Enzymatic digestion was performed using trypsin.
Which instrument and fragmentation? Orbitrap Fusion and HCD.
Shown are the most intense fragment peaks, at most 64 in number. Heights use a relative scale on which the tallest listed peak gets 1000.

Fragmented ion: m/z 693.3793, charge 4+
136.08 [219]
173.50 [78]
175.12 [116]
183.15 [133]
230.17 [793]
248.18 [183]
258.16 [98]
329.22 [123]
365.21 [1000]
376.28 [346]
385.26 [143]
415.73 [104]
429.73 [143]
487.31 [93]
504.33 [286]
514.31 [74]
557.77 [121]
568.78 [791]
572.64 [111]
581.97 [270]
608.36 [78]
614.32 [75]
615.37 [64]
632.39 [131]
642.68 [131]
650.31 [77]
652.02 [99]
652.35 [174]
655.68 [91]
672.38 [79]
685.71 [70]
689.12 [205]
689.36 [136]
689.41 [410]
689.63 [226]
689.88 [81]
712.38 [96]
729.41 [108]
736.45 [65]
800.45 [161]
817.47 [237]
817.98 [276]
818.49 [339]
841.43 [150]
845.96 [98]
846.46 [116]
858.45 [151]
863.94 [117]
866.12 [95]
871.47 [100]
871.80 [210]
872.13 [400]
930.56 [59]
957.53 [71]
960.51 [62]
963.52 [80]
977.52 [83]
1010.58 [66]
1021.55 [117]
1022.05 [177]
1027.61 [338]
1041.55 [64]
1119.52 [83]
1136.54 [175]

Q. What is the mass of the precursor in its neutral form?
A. The calculation (m/z − 1.00728) × 4 returns 2769.488 Da.

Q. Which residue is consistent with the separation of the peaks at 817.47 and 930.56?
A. Difference 113.09, in line with leucine or isoleucine (L/I) (residue mass 113.08).

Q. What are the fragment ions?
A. 376.28 [y1]; 504.33 [y2]; 632.39 [y3]; 689.41 [y4]; 817.47 [y5]; 930.56 [y6]; 1027.61 [y7]; 514.31 [y7^2]; 736.45 [y9^2]; 817.98 [y10^2]; 1021.55 [y13^2]; 258.16 [b2^2]; 729.41 [b4]; 365.21 [b4^2]; 858.45 [b5]; 429.73 [b5^2]; 1136.54 [b7]; 568.78 [b7^2]; 650.31 [b8^2]; 581.97 [b10^3]; 614.32 [b11^3]; 977.52 [b12^2]; 652.02 [b12^3]; 1041.55 [b13^2]; 487.31 [y2-NH3]; 615.37 [y3-NH3]; 672.38 [y4-NH3]; 800.45 [y5-NH3]; 1010.58 [y7-NH3]; 712.38 [b4-NH3]; 841.43 [b5-NH3]; 1119.52 [b7-NH3]; 863.94 [b10-NH3^2]; 689.12 [prec-NH3^4]; 608.36 [int(YSK[+229.1629])]; 136.08 [immonium Y]; 230.17 [intact tag]; 652.35 [b12^3 iso1]; 818.49 [y10^2 iso1]; 1022.05 [y13^2 iso1]

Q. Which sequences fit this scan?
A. {"[+229.1629]-ERVDEYDYSK[+229.1629]PIQGQQK[+229.1629]": "99%"}

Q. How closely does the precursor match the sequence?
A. Calculated m/z 693.3799 implies an error of -0.9 ppm.

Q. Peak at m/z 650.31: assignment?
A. That's b8^2 at m/z 650.31, in other words the first 8 residues (ERVDEYDY), charge 2+.